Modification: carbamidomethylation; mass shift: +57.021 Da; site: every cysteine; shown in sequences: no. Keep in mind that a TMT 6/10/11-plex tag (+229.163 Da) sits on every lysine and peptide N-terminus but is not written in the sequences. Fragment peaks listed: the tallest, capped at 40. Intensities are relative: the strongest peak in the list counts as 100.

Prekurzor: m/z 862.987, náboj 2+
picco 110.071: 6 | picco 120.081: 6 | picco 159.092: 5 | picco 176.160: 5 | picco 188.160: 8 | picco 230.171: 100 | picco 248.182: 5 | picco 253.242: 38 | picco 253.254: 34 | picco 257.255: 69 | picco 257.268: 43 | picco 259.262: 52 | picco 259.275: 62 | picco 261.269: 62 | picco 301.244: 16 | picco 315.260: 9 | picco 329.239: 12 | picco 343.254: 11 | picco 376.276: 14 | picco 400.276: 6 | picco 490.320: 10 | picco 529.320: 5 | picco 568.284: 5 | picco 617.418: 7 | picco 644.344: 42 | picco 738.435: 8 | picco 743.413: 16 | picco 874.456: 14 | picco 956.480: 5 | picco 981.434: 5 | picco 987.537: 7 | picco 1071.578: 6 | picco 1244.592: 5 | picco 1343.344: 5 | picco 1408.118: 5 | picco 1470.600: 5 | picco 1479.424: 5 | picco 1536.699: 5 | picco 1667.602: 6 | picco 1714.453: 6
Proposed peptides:
  VAEDVMLTFNK [almost certain]
Mods: only the fixed ones
Monoisotopic mass: 1723.9584 Da
Explained intensity: 35%
Bonds covered: 9 of 10
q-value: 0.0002
Protein match: Uncharacterized protein (MGAL_10B007857, A0A8B6DKJ4)
Residues: 115-125
Protein's organism: Mytilus galloprovincialis
Labelled peaks: 376.276 = y1; 490.320 = y2; 738.435 = y4; 329.239 = b1; 400.276 = b2; 529.320 = b3; 644.344 = b4; 743.413 = b5; 874.456 = b6; 987.537 = b7; 301.244 = a1; 120.081 = imm F; 230.171 = intact tag

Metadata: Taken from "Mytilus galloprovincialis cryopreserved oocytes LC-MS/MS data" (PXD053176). Sample origin: Mytilus galloprovincialis. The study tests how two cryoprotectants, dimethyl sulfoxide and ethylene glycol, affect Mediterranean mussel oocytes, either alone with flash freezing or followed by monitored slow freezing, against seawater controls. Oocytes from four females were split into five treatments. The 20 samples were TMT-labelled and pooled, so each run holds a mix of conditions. Sample conditions: material: oocytes; multiplexed conditions: seawater control, DMSO 1.5 M, ethylene glycol 1.5 M, each cryoprotectant with flash freezing or monitored slow freezing; fraction: 6. enzyme=trypsin. For these measurements the instrument was LTQ Orbitrap Elite.